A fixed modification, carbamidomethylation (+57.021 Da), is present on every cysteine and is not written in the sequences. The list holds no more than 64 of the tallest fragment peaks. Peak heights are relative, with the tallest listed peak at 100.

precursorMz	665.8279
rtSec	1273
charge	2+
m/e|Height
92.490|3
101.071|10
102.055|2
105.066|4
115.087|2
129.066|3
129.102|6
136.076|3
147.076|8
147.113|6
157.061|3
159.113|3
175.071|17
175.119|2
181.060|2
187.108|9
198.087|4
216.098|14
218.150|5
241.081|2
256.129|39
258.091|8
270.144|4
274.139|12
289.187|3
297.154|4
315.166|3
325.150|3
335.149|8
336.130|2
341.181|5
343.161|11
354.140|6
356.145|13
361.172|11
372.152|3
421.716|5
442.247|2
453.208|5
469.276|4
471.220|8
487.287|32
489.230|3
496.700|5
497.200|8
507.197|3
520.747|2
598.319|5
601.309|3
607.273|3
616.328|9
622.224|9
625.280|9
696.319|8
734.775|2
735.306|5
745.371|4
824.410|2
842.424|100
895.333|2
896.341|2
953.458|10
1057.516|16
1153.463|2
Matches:
  SSVSQPEEPTAAK, 0.99
Chemical formula: C55H91N15O23
Cleavages seen: 10 of 12
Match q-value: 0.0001
Fragment annotation: imm. Q at 101.071, imm. E at 102.055, y1-H2O at 129.102, a2 at 147.076, y1 at 147.113, b2-H2O at 157.061, SV-CO internal at 159.113, b2 at 175.071, SV internal at 187.108, SQ-H2O internal at 198.087, SQ internal at 216.098, y2 at 218.150, b3-H2O at 256.129, PTA internal at 270.144, b3 at 274.139, y3 at 289.187, VSQ-H2O internal at 297.154, VSQ internal at 315.166, PTAA internal at 341.181, b4-H2O at 343.161, PEE internal at 356.145, b4 at 361.172, y8 2+ at 421.716, y5-H2O at 469.276, b5-H2O at 471.220, y5 at 487.287, b5 at 489.230, y10-NH3 2+ at 520.747, y6-H2O at 598.319, y6 at 616.328, PEEPTA internal at 625.280, y7 at 745.371, y8-H2O at 824.410, y8 at 842.424, y9-NH3 at 953.458, y10 at 1057.516

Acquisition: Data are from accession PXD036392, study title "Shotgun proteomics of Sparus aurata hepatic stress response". Sample source (organism): Sparus aurata. The enzyme used for digestion was trypsin. Recorded on Q Exactive.